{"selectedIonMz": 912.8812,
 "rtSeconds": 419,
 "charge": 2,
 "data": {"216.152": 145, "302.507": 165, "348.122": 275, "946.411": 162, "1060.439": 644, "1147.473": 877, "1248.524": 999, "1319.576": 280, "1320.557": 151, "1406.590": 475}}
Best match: AEM[+15.9949]ASATSGGGGGGGGGGGGSGGR
Confidence: fairly confident
PTMs: oxidation on M3
Elemental formula: C66H109N27O32S
Monoisotopic mass: 1823.7453 Da
Mass error: +1.4 ppm
Intensity explained: 89%
From protein: RRM domain-containing protein (100123675, A0A7M7PZM6)
Protein positions: 187-210
Precursor neutral mass: 1823.748 Da
Order taken from the database: A1-M3, G11-R24
Peak identities: y18 at 1248.524, y17 at 1147.473, y16 at 1060.439, y20 at 1406.590, y19 at 1319.576, b3 at 348.122, y14 at 946.411

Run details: In terms of species, the sample is from Nasonia vitripennis. Digested with trypsin. Acquisition was done on Q Exactive HF.